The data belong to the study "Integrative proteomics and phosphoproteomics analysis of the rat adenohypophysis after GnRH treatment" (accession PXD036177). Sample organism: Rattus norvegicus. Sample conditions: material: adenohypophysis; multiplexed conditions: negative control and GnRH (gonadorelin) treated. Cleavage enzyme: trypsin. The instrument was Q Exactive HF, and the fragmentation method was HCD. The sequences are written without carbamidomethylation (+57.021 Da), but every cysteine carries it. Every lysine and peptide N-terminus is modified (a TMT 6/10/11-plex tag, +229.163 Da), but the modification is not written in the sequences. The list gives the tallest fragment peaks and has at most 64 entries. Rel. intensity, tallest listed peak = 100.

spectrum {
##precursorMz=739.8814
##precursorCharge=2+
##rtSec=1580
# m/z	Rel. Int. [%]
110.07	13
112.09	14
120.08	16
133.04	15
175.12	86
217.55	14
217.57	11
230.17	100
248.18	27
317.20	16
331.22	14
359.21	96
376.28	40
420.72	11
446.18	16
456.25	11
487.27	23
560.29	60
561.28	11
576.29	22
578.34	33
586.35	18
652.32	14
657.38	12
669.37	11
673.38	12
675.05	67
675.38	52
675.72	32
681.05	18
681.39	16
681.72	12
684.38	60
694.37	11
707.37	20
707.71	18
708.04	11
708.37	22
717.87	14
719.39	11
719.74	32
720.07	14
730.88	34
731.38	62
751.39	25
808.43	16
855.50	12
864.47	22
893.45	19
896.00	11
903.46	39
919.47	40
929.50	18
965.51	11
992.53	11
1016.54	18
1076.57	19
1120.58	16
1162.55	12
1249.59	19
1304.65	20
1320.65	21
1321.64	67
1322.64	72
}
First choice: SGADLTEICQR [high]
Modifications: only the fixed ones
Molecular formula: C57[13C]4H104N17[15N]O22S
Theoretical neutral mass: 1477.7398 Da
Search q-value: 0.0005
Protein: Transitional endoplasmic reticulum ATPase (Vcp, P46462)
Location: 683-693
Taxon: Rattus norvegicus
Observed mass: 1477.748 Da
Termini: one end was not made by the enzyme
Order taken from the database: G2-D4, T6-E7, C9-Q10
Matched peaks: tag ion at 230.17; y1 at 175.12; b4 at 560.29; y7 at 919.47; b7 at 903.46; parent-H2O 2+ at 730.88; y4 at 576.29; b8 at 1016.54; y3-NH3 at 446.18; b1 at 317.20; C(cam) immonium at 133.04; R-NH3 immonium at 112.09; y10 at 1162.55; b5 at 673.38